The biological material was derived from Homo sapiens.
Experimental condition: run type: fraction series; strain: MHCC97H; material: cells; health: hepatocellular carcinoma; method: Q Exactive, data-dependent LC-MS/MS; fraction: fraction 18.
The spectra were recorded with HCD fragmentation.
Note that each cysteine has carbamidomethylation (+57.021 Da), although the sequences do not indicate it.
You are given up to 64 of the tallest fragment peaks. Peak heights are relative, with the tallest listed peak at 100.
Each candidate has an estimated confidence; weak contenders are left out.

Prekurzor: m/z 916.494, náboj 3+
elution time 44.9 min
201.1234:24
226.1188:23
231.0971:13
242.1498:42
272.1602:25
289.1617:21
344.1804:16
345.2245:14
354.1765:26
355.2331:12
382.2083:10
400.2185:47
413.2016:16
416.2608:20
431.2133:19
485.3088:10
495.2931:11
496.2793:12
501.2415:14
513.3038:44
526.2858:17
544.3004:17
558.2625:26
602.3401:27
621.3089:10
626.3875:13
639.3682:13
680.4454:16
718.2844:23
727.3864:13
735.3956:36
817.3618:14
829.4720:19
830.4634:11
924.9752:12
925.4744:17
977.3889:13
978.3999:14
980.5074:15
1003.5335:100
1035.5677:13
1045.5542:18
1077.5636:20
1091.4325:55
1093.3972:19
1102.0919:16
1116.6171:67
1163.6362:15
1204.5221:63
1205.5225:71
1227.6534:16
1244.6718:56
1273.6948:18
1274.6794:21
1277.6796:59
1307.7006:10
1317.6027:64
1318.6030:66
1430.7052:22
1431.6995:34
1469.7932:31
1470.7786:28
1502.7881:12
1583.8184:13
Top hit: TVTELILQHQNPQQLSSNLWAAVR with an M+1 precursor 0.90
Cleavages seen: 15 of 23
Taxon: Homo sapiens
Order not fixed by the main ion series: T1-V2, T3-E4, L7-Q8, P12-Q13, N18-L19, A22-R24
Ion assignments:
ion	m/z
b2	201.1234
PQ internal	226.1188
TE internal	231.0971
LQ internal	242.1498
TEL internal	344.1804
y3	345.2245
PQQ internal	354.1765
ILQ internal	355.2331
b4-H2O	413.2016
y4	416.2608
b4	431.2133
b5-H2O	526.2858
b5	544.3004
y5	602.3401
b6-H2O	639.3682
y13^2	735.3956
y7	829.4720
y16^2	924.9752
y16^2 iso1	925.4744
y9	1003.5335
b9	1035.5677
y18^2	1045.5542
y19^2	1102.0919
y10	1116.6171
b10	1163.6362
y11-NH3	1227.6534
y11	1244.6718
y22^2	1273.6948
b11	1277.6796
y13	1469.7932
b13	1502.7881
y14	1583.8184
Apparently also in the isolation window: SALQIIINCVCGPDNR, 2+, precursor 915.46. Ions: b3 272.1602, y2 289.1617, b4 400.2185, y4 501.2415, b5 513.3038, y5 558.2625, b6 626.3875, y7 817.3618, y8 977.3889, y9 1091.4325, y10 1204.5221, y11 1317.6027